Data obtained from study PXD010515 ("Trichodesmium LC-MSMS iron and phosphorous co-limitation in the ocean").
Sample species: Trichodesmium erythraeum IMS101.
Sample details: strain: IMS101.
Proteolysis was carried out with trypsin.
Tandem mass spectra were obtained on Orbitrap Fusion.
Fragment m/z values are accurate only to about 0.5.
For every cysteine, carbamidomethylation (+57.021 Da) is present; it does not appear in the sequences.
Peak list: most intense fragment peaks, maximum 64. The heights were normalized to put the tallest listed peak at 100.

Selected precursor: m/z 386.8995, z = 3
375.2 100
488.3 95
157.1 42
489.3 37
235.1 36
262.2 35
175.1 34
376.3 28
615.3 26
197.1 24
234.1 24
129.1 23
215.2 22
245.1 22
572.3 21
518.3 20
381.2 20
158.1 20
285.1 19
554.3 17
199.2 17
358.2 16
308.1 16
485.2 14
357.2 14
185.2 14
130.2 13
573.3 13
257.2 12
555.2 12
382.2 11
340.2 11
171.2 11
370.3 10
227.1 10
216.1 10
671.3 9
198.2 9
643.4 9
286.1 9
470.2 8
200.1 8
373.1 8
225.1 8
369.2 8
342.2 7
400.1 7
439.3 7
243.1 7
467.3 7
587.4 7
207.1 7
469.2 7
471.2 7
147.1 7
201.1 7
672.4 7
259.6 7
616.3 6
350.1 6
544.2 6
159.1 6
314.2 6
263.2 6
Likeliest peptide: KAGLDSVILSR
Est. probability: 99%
Mods: none
Calculated mass: 1157.6768 Da
Backbone bonds with an ion: 8 of 10
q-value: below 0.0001
Protein match: peptidylprolyl isomerase (Tery_3559, Q10YN0)
Position in protein: 122-132
Stretches of unproven order: K1-G3
Annotated peaks: 175.1: y1, 262.2: y2, 375.2: y3, 488.3: y4, 587.4: y5, 257.2: b3, 129.1: b3^2, 370.3: b4, 485.2: b5, 243.1: b5^2, 572.3: b6, 671.3: b7, 157.1: y1-H2O, 357.2: y3-H2O, 358.2: y3-NH3, 467.3: b5-H2O, 554.3: b6-H2O, 245.1: y2-NH3 or y4^2, 381.2: p-H2O^3, 376.3: y3 isotope, 489.3: y4 isotope